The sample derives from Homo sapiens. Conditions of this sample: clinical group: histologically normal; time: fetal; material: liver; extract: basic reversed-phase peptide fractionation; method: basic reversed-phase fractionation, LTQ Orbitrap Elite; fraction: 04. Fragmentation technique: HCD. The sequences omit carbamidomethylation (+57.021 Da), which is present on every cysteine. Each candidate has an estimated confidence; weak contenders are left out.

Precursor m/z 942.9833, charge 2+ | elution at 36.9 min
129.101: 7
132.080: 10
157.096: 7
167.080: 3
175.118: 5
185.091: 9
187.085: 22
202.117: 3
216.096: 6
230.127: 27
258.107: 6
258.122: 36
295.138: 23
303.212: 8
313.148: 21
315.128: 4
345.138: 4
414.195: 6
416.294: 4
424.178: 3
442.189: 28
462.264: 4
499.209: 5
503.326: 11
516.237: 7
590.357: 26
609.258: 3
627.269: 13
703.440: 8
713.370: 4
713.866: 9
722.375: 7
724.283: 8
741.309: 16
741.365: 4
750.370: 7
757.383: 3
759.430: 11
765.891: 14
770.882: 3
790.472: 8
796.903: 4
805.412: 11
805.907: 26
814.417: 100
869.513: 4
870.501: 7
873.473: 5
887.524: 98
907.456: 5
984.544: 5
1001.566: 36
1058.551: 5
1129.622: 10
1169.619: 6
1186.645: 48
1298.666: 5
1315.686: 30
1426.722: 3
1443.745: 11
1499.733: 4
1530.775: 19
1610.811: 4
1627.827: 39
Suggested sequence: AWPSQEGQNPSLSSIRK
Confidence: high
Modified residues: none | Molecular formula: C81H129N25O27 | Theoretical neutral mass: 1883.9490 Da | Precursor mass error: +1.6 ppm | Intensity explained: 85% | Backbone bonds with an ion: 15 of 16 | From protein: Carbamoyl-phosphate synthase [ammonia], mitochondrial (CPS1, P31327) | Observed mass: 1883.952 Da | Order taken from the database: R16-K17
Identified fragments: 303.212 y2, 416.294 y3, 503.326 y4, 590.357 y5, 703.440 y6, 790.472 y7, 887.524 y8, 1001.566 y9, 1129.622 y10, 1186.645 y11, 1315.686 y12, 1443.745 y13, 722.375 y13²⁺, 1530.775 y14, 765.891 y14²⁺, 1627.827 y15, 814.417 y15²⁺, 907.456 y16²⁺, 258.122 b2, 129.101 y1-H2O, 869.513 y8-H2O, 870.501 y8-NH3, 984.544 y9-NH3, 1169.619 y11-NH3, 1298.666 y12-NH3, 1426.722 y13-NH3, 713.370 y13-H2O²⁺, 713.866 y13-NH3²⁺, 757.383 y14-NH3²⁺, 1610.811 y15-NH3, 805.412 y15-H2O²⁺, 805.907 y15-NH3²⁺, 230.127 a2, 157.096 internal-PS-CO, 167.080 internal-PS-H2O, 185.091 internal-PS, 216.096 internal-SQ, 258.107 internal-QE, 295.138 internal-PSQ-H2O, 313.148 internal-PSQ, 315.128 internal-QEG, 345.138 internal-SQE, 442.189 internal-PSQE, 499.209 internal-PSQEG, 627.269 internal-PSQEGQ